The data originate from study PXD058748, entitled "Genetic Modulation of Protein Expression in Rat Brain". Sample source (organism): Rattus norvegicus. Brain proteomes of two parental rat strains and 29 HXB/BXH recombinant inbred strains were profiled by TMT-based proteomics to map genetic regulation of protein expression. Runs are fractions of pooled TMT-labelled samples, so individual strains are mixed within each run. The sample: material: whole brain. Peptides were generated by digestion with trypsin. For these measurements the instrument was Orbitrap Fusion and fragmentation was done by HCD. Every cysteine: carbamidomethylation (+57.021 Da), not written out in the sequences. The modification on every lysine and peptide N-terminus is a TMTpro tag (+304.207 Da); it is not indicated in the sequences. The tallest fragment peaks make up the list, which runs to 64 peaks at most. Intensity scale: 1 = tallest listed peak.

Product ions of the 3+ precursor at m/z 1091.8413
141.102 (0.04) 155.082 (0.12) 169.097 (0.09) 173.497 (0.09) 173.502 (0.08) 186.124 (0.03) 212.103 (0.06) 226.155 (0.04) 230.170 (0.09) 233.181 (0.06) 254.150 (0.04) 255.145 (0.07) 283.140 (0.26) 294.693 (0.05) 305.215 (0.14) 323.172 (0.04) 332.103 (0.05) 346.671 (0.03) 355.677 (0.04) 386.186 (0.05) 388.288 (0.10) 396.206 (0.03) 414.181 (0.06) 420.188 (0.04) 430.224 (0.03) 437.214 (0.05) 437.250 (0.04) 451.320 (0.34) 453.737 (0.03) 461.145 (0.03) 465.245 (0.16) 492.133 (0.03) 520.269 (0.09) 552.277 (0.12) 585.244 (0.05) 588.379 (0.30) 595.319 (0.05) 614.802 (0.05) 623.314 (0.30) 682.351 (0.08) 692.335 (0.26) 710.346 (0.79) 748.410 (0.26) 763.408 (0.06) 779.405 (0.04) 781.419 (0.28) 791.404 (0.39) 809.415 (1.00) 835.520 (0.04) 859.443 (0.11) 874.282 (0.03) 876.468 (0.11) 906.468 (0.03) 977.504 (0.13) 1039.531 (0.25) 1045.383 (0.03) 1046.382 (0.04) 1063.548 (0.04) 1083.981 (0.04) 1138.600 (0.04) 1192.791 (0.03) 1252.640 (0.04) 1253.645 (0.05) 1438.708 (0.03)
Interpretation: CSASVPANPGVCGNCGENVYQCHK
ID confidence: 99%
Theoretical neutral mass: 3272.5081 Da
Intensity explained: 84%
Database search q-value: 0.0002
Protein: E3 ubiquitin-protein ligase UBR4 (Ubr4, Q2TL32)
Position in protein: 3674-3697
Organism: Rattus norvegicus
Fragment ions:
ion	m/z
int. PA-CO	141.102
int. PG	155.082
int. PA	169.097
int. NP	212.103
int. PGV	254.150
int. PAN	283.140
y2 2+	294.693
whole tag	305.215
int. CGN	332.103
int. PGVC	414.181
y4-NH3 2+	430.224
int. PANPG	437.214
a1	437.250
y1	451.320
int. NCGE	461.145
b1	465.245
int. CGNC	492.133
y5 2+	520.269
b2	552.277
int. PGVCGN	585.244
y2	588.379
a3	595.319
b3	623.314
a4	682.351
b4-H2O	692.335
b4	710.346
y3	748.410
a5	781.419
b5-H2O	791.404
b5	809.415
y4-NH3	859.443
y4	876.468
b6	906.468
b7	977.504
y5	1039.531
y6	1138.600
y7	1252.640
y7 13C	1253.645
y9	1438.708